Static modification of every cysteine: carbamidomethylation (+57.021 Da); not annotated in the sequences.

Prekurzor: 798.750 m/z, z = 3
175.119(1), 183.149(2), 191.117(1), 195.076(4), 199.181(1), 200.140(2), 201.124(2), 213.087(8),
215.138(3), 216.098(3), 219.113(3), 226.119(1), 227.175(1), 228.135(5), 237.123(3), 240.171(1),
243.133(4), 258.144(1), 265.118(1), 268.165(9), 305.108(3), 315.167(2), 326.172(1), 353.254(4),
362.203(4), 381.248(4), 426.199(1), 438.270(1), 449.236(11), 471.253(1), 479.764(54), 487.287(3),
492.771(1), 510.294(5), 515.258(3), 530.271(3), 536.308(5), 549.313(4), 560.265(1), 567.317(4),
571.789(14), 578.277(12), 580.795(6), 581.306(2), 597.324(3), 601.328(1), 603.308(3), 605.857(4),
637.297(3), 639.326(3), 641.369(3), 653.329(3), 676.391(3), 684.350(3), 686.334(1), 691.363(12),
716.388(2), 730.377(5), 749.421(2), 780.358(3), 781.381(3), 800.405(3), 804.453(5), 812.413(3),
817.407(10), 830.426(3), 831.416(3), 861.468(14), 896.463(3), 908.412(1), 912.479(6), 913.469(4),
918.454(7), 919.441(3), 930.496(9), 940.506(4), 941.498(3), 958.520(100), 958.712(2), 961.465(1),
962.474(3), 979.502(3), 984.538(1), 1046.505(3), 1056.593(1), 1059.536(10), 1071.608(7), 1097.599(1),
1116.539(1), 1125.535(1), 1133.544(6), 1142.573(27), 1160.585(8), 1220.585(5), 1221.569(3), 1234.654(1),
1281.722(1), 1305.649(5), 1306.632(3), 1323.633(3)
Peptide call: YPIINESIETYLPGLIESSQK
Certainty: high
Chemical formula: C109H172N24O36; Theoretical neutral mass: 2393.2366 Da; Bond coverage: 15 of 20; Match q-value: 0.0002; Protein match: Uncharacterized protein (PSYICH_LOCUS15625, A0A9P0DFN3); Protein positions: 132-152; Taxon: Psylliodes chrysocephalus; Precursor neutral mass: 2393.228 Da; Order not fixed by the main ion series: Y1-I4, S19-K21
Marked peaks:
958.520: y(9)
479.764: y(9) 2+
1142.573: b(10)-H2O
861.468: y(8)
578.277: y(5)
691.363: y(6)
449.236: y(4)
1059.536: b(9)
817.407: b(7)
930.496: b(8)
268.165: internal LPG
1160.585: b(10)
1071.608: y(10)
912.479: b(8)-H2O
228.135: internal IN
804.453: y(7)
730.377: b(6)
536.308: y(10) 2+
510.294: internal PGLIE
1305.649: b(11)-H2O
567.317: internal PIINE
381.248: internal LPGL
243.133: internal IE
940.506: y(9)-H2O
913.469: b(8)-NH3
362.203: y(3)
487.287: b(4)
237.123: internal TY-CO
941.498: y(9)-NH3
597.324: internal PGLIES
215.138: internal IE-CO
216.098: internal SQ
1306.632: b(11)-NH3
201.124: internal SI
200.140: internal IN-CO
438.270: internal PIIN
560.265: y(5)-H2O
227.175: internal II
258.144: y(2)-NH3
199.181: internal II-CO
601.328: b(5)
471.253: y(9)-NH3 2+
265.118: internal TY

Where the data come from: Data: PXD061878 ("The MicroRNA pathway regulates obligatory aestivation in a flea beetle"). The material is from Psylliodes chrysocephalus. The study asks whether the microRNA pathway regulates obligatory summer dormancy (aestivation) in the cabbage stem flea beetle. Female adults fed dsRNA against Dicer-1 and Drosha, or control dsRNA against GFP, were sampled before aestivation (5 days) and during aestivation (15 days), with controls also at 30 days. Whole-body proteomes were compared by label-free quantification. Experimental condition: material: whole body, adult females (pool of 4). Proteins were cut into peptides with trypsin. The peptide ions were fragmented by HCD; the mass spectrometer was Q Exactive.